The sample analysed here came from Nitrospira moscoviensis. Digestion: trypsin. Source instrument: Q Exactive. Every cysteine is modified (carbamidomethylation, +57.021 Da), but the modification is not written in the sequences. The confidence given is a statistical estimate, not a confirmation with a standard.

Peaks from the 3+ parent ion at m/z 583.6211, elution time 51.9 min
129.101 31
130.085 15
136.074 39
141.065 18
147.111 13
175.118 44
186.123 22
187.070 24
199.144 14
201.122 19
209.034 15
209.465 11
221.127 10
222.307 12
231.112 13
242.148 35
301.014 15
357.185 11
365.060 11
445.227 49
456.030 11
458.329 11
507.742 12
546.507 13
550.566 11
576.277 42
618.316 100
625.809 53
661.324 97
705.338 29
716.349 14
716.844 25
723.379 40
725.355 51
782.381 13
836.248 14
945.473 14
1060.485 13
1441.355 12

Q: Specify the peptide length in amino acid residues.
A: It has 16 residues.

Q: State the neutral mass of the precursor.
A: Multiplying (m/z − 1.00728) by 3 gives a neutral mass of 1747.841 Da.

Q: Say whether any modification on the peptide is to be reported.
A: No, there is none to report.

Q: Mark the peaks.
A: 175.118 [y1 +R], 618.316 [y6], 445.227 [y8++ +RD], 576.277 [y10++ +FD], 625.809 [y11++ +V], 661.324 [y12++ +A], 725.355 [y13++ +Q], 187.070 [b2 +AD], 716.349 [y13-H2O++], 716.844 [y13-NH3++], 242.148 [internal LQ]

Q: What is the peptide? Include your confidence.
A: ADLQAVFDRDPSATSR (almost certain)